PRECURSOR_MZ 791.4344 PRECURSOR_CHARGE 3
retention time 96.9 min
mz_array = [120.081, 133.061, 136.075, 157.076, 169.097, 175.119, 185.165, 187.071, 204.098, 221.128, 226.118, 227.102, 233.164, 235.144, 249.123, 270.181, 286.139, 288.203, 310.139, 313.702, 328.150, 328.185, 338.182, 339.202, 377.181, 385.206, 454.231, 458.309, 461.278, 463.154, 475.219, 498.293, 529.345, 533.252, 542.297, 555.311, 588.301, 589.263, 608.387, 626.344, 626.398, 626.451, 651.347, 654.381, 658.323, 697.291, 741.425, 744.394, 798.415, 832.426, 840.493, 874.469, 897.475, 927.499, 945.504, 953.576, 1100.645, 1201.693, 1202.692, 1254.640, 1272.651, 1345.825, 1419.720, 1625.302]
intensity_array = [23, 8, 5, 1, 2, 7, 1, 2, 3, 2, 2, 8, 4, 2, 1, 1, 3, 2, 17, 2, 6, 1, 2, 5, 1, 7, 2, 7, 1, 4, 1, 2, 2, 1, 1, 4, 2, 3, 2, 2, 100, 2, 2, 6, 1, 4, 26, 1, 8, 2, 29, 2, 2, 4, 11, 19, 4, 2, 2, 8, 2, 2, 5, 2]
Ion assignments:
- y1, 175.12
- y2, 288.20
- y4, 458.31
- y5, 529.35
- y6, 626.40
- y6²⁺, 313.70
- y7, 741.43
- y8, 840.49
- y9, 953.58
- y10, 1100.65
- y11, 1201.69
- b3, 270.18
- b4, 385.21
- b5, 498.29
- b6, 555.31
- b7, 654.38
- b9, 874.47
- b10, 945.50
- b13, 1272.65
- b14, 1419.72
- b10-H2O, 927.50
- b13-H2O, 1254.64
- internal AP, 169.10
- internal TF-CO, 221.13
- internal GAP, 226.12
- internal PE, 227.10
- internal TF, 249.12
- internal GID, 286.14
- internal PET-H2O, 310.14
- internal PET, 328.15
- internal IVD, 328.19
- internal PAGI, 339.20
- internal GVYG, 377.18
- internal TFIV, 461.28
- internal PETF, 475.22
- internal PETFI, 588.30
- immonium F, 120.08
- immonium Y, 136.08
- y11+i, 1202.69
Candidate sequences:
- VGIDLGVYGAPETFIVDPAGIIR (secure, 99%)
Modifications: none
Mass error: +1.1 ppm
Explained intensity: 84%
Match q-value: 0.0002
Protein: Thiol:disulfide interchange protein (THSYN_22415, A0A2K8UCW0)
Protein positions: 131-153
Organism: Candidatus Thiodictyon
Observed mass: 2371.281 Da

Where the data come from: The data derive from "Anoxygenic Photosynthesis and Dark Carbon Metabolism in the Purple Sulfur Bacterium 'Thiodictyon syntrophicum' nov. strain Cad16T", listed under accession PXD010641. The specimen is from Candidatus Thiodictyon syntrophicum str. Cad16. Sample details: strain: Cad16T; genome: GCA_002813775.1; material: cells from in situ dialysis bag culture; medium: autotrophic Pfennig's medium II; setting: Lake Cadagno chemocline, in situ. The sample was digested using trypsin. The spectra come from Q Exactive, and fragmentation was by HCD.